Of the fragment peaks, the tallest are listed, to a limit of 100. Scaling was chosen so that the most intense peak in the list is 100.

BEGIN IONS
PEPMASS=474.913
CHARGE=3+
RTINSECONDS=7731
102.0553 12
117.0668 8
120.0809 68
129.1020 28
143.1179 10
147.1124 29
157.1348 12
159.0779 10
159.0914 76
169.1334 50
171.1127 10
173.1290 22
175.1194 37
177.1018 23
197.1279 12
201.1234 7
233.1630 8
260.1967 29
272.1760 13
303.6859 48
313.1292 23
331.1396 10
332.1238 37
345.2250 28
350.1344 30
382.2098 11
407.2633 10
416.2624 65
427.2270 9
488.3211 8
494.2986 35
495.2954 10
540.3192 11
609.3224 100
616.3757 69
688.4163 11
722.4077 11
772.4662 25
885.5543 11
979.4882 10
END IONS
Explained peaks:
147.1124  y1
260.1967  y2
407.2633  y3
494.2986  y4
609.3224  y5
722.4077  y6
331.1396  b3
129.1020  y1-H2O
313.1292  b3-H2O
117.0668  a2
332.1238  int(DSF-H2O)
350.1344  int(DSF)
102.0553  E immonium
120.0809  F immonium
159.0914  W immonium
Call: GSWIGEAIDSFLK
Chance of being right: 99%
Modified residues: none
Elemental formula: C66H99N15O20
Bond coverage: 7 of 12
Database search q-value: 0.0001
Residues the ladder does not order: G1-W3, I4-A7
Apparently also in the isolation window: LGANAILGVSIAVAR, 3+, precursor 475.62. Ions: b2 171.1127, y1 175.1194, y3 345.2250, y4 416.2624, b5 427.2270, y6 616.3757, y8 772.4662, y9 885.5543

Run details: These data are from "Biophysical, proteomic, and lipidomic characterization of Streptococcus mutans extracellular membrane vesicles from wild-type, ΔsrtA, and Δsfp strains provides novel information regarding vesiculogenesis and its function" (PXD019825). Material from Streptococcus mutans serotype C was analysed. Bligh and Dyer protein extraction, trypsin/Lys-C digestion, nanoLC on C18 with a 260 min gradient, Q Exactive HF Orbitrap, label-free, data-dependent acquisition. Sample details: material: cytoplasmic membrane; medium: Terleckyj defined medium; genotype: wild type. The peptides result from digestion with trypsin. Note that the instrument was Q Exactive HF.